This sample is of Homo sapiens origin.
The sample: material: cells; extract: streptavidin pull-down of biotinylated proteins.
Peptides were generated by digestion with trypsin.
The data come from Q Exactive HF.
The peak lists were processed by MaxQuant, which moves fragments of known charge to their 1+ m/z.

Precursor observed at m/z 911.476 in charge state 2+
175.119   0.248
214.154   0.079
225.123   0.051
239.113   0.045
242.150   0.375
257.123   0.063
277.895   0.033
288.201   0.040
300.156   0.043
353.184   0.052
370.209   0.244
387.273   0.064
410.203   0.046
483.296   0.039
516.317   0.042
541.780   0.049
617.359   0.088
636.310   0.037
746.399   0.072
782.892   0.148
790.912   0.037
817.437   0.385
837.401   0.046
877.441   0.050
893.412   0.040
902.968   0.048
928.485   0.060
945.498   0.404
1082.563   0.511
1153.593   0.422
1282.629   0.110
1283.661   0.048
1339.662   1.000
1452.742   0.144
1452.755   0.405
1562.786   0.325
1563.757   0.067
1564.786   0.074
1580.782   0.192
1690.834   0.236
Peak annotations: 175.119 y1 | 288.201 y2 | 387.273 y3 | 516.317 y4 | 617.359 y5 | 746.399 y6 | 817.437 y7 | 945.498 y8 | 1082.563 y9 | 541.780 y9^2 | 1153.593 y10 | 1282.629 y11 | 1339.662 y12 | 1452.742 y13 | 1580.782 y14 | 790.912 y14^2 | 242.150 b2 | 370.209 b3 | 483.296 b4 | 877.441 b8 | 928.485 y8-NH3 | 1562.786 y14-H2O | 1563.757 y14-NH3 | 1690.834 y15-H2O | 225.123 b2-NH3 | 353.184 b3-NH3 | 214.154 a2 | 902.968 p-NH3^2 | 257.123 internal QQ | 300.156 internal LGE
Leading candidate: LQQLGEAHQAETEVLR (prob. 99%)
Modified residues: none | Molecular formula: C77H128N24O27 | Theoretical neutral mass: 1820.9381 Da | Matched intensity: 86% | Residues the ladder does not order: L1-Q2